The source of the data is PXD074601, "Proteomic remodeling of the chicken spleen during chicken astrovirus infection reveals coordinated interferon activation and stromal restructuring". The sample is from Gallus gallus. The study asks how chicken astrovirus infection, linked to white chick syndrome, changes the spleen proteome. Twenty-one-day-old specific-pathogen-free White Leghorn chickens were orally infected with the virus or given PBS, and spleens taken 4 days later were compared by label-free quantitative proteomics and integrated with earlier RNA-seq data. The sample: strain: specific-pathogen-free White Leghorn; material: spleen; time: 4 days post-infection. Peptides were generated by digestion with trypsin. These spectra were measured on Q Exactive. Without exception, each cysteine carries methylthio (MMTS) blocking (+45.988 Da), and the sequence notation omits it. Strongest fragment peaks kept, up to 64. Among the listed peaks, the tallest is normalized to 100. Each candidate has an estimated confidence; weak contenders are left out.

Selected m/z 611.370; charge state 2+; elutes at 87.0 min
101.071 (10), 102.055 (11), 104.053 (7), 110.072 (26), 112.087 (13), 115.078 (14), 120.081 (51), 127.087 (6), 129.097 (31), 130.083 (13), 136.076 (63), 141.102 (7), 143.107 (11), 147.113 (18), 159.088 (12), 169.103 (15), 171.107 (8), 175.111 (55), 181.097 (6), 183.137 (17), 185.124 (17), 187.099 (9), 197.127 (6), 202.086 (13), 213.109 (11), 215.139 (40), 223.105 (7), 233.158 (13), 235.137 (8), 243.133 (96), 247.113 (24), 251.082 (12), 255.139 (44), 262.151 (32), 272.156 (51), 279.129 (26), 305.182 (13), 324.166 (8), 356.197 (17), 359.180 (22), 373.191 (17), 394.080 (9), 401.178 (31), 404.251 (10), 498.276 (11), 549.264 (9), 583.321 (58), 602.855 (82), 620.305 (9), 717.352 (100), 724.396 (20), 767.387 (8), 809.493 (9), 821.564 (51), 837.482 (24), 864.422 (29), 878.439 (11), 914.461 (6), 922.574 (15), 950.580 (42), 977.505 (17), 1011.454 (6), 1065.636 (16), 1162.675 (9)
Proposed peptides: {"RDEPILLLPR": "near certain"}
Modifications: none | Chemical formula: C55H96N16O15 | Theoretical neutral mass: 1220.7241 Da | Intensity explained: 21% | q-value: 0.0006
Matched peaks: 821.564: y7; 1065.636: y9; 401.178: b3; 724.396: b6; 837.482: b7; 950.580: b8; 809.493: a7; 922.574: a8; 602.855: p-17^2+; 102.055: Imm-E; 112.087: Imm-R-17
Probable co-eluting peptide: LEIFPAATDSR (2+), giving 243.133: b2; 262.151: y2; 549.264: y5; 620.305: y6; 717.352: y7; 864.422: y8; 977.505: y9